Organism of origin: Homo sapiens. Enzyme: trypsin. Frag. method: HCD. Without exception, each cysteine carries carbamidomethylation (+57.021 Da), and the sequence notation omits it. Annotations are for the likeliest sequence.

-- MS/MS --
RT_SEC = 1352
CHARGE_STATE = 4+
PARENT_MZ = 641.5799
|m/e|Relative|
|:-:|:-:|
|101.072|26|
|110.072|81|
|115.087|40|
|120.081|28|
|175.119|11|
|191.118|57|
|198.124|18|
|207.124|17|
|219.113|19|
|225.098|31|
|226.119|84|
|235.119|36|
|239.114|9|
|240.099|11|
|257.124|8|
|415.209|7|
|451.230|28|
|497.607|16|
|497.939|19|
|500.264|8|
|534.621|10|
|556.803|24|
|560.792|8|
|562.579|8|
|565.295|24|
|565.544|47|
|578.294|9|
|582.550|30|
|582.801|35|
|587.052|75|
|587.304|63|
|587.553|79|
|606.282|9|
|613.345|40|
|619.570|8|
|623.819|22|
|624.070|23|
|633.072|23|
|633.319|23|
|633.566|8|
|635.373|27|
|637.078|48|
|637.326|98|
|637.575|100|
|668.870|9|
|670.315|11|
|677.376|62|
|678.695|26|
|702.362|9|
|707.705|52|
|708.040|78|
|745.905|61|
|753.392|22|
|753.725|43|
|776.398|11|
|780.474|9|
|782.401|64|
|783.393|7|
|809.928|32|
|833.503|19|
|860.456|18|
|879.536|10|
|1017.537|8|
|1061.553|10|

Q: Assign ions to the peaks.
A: 175.12 [y1+], 500.26 [y8++], 556.80 [y9++], 613.35 [y10++], 677.38 [y11++], 745.91 [y12++], 497.61 [y12+++], 809.93 [y13++], 860.46 [y14++], 1017.54 [y17++], 678.70 [y17+++], 707.71 [y18+++], 753.39 [y19+++], 565.30 [y19++++], 782.40 [y20+++], 587.05 [y20++++], 623.82 [y21++++], 219.11 [b2+], 191.12 [a2+], 637.08 [precursor-H2O++++], 637.33 [precursor-NH3++++], 225.10 [internal SH], 239.11 [internal HT], 101.07 [imm Q], 110.07 [imm H], 120.08 [imm F], 497.94 [y12+++ isotope], 565.54 [y19++++ isotope], 587.30 [y20++++ isotope], 587.55 [y20++++ 2nd isotope], 624.07 [y21++++ isotope], 637.58 [precursor-NH3++++ isotope], 708.04 [y18+++ isotope], 753.73 [y19+++ isotope]

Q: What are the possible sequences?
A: AFSHSSNLTQHQLLHTGERPFR, 99%